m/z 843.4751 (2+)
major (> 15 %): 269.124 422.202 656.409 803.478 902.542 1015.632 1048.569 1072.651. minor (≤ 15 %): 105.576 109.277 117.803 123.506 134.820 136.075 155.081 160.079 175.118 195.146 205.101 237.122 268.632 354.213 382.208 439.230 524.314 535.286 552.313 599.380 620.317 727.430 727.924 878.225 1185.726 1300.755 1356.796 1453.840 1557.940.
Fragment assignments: 175.118 [y1 +R], 599.380 [y5], 656.409 [y6 +G], 803.478 [y7 +F], 902.542 [y8 +V], 1015.632 [y9 +I], 1072.651 [y10 +G], 1185.726 [y11 +L], 1356.796 [y13 +GN], 1453.840 [y14 +P], 727.430 [y14^2+], 205.101 [a2], 155.081 [int PG], 269.124 [int PGN], 382.208 [int PGNL], 439.230 [int PGNLG], 552.313 [int PGNLGI]
Peptide matches: {"MTPGNLGIVFGPTLLR": "99%"}
Modifications: none; Molecular formula: C77H128N20O20S; Theoretical neutral mass: 1684.9334 Da; Error: +1.3 ppm; From protein: Rho GTPase-activating protein 45 (ARHGAP45, Q92619); Position in protein: 925-940; Protein's organism: Homo sapiens; Precursor neutral mass: 1684.936 Da; Residues the ladder does not order: M1-T2, G4-N5, P12-L15

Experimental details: Origin (species): Homo sapiens. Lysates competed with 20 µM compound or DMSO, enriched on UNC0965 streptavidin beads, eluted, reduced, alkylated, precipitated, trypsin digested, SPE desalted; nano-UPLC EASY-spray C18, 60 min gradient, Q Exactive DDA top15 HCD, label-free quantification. The sample: strain: peripheral blood mononuclear cells; material: whole cell lysate; extract: affinity pull-down on immobilised UNC0965 (biotinylated UNC0638). Digested with trypsin. The instrument used was Q Exactive. Processing: isotope clusters collapsed and converted to charge 1; other peaks left as measured.